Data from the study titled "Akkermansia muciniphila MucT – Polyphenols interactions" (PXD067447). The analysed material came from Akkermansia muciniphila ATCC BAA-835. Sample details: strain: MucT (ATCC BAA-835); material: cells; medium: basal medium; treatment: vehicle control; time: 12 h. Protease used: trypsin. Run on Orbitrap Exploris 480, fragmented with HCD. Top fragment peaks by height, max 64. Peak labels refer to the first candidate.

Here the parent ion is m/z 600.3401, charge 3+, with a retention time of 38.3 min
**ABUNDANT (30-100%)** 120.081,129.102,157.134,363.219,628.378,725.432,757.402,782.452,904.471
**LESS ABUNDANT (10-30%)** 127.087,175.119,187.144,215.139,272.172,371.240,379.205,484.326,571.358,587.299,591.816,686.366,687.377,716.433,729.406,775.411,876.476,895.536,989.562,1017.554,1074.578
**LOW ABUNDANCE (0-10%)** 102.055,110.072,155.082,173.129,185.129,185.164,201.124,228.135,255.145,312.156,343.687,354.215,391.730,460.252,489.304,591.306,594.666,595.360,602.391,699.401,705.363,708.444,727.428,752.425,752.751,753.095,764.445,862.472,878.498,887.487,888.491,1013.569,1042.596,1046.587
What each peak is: 175.119 [y1 +R] | 272.172 [y2 +P] | 371.240 [y3 +V] | 484.326 [y4 +L] | 571.358 [y5 +S] | 628.378 [y6 +G] | 725.432 [y7 +P] | 363.219 [y7++] | 782.452 [y8 +G] | 391.730 [y8++] | 895.536 [y9 +L] | 1042.596 [y10 +F] | 587.299 [b5] | 686.366 [b6 +V] | 343.687 [b6++] | 757.402 [b7 +A] | 379.205 [b7++] | 904.471 [b8 +F] | 1017.554 [b9 +L] | 1074.578 [b10 +G] | 255.145 [y2-NH3] | 354.215 [y3-NH3] | 764.445 [y8-H2O] | 127.087 [b2-NH3++] | 729.406 [a7] | 876.476 [a8] | 989.562 [a9] | 1046.587 [a10] | 594.666 [precursor-NH3+++] | 155.082 [internal GP] | 173.129 [internal SL-CO] | 201.124 [internal SL] | 102.055 [E immonium] | 120.081 [F immonium]
Peptide matches:
* RLGMEVAFLGPGSLVPR: very high, 99%
Modified residues: none
Elemental formula: C81H135N23O21S
Precursor mass error: +3.4 ppm
Bonds covered: 12 of 16
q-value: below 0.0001
Protein match: Aspartate carbamoyltransferase catalytic subunit (pyrB, B2ULR3)
Species: Akkermansia muciniphila
Measured neutral mass: 1797.998 Da